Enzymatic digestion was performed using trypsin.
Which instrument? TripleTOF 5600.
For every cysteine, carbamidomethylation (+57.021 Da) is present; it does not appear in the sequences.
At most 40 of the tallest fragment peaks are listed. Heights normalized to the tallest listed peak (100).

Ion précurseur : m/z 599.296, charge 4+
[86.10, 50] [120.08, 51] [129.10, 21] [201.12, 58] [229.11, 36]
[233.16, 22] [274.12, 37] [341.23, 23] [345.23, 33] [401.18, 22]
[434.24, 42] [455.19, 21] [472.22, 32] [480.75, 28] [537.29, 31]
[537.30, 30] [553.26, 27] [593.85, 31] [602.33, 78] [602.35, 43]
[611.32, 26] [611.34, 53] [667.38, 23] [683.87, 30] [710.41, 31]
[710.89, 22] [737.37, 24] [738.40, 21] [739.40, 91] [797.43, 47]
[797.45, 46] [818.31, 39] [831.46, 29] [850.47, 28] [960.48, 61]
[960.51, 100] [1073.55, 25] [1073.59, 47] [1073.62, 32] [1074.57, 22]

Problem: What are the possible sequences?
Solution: SGQQACEGVGSFLLYSVHEGIR 99%

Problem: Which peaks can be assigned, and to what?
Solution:
- y3, 345.23
- y5, 611.32
- y6, 710.41
- y7, 797.43
- y8, 960.48
- y8^2+, 480.75
- y9, 1073.59
- y9^2+, 537.29
- y10^2+, 593.85
- y11^2+, 667.38
- y12^2+, 710.89
- y13^2+, 739.40
- b4, 401.18
- b5, 472.22
- b8, 818.31
- b5-17, 455.19
- L/I immonium, 86.10
- F immonium, 120.08